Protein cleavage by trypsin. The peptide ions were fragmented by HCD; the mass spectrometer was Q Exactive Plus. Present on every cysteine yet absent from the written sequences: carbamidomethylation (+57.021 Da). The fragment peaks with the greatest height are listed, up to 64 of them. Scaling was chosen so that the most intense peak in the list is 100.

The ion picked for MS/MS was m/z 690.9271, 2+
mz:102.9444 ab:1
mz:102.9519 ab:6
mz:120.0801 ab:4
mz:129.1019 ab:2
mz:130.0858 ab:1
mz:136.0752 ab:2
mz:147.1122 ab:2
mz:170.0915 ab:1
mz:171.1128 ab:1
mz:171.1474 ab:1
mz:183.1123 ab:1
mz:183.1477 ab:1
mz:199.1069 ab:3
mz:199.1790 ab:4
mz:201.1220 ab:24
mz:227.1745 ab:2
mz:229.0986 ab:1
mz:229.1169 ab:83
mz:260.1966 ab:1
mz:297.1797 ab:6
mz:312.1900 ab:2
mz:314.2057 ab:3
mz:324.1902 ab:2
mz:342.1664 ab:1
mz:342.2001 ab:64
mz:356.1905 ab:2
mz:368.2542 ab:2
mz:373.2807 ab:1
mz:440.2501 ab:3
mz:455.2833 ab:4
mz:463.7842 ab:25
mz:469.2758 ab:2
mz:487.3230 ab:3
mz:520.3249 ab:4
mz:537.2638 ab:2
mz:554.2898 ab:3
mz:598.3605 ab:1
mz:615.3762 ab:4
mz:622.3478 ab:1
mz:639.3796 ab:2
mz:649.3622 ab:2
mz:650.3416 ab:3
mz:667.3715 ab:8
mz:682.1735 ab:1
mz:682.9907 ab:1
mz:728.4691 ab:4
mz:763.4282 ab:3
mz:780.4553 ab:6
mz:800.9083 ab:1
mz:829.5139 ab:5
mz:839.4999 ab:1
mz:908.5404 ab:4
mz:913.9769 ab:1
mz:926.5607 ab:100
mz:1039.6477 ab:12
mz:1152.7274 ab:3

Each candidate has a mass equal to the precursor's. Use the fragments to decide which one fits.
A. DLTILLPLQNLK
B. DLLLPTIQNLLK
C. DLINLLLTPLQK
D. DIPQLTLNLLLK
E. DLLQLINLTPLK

Which one? B, DLLLPTIQNLLK.

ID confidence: 99%
Peak identities:
  926.5607 y8
  229.1169 b2
  342.2001 b3
  463.7842 y8^2+
  201.1220 a2
  1039.6477 y9
  667.3715 internal PTIQNL
  829.5139 y7
  199.1790 internal LL-28
  520.3249 y9^2+
  728.4691 y6
  455.2833 b4
  615.3762 y5
  908.5404 y8-18
  554.2898 internal PTIQN
  487.3230 y4
  314.2057 a3
  440.2501 internal PTIQ
  199.1069 internal PT
  1152.7274 y10
  147.1122 y1
  227.1745 internal LL
  469.2758 internal IQNL
  129.1019 y1-18
  356.1905 internal IQN
  324.1902 b3-18
  312.1900 internal LPT
  260.1966 y2
  373.2807 y3
  130.0858 y1-17
  171.1128 internal PT-28
  598.3605 y5-17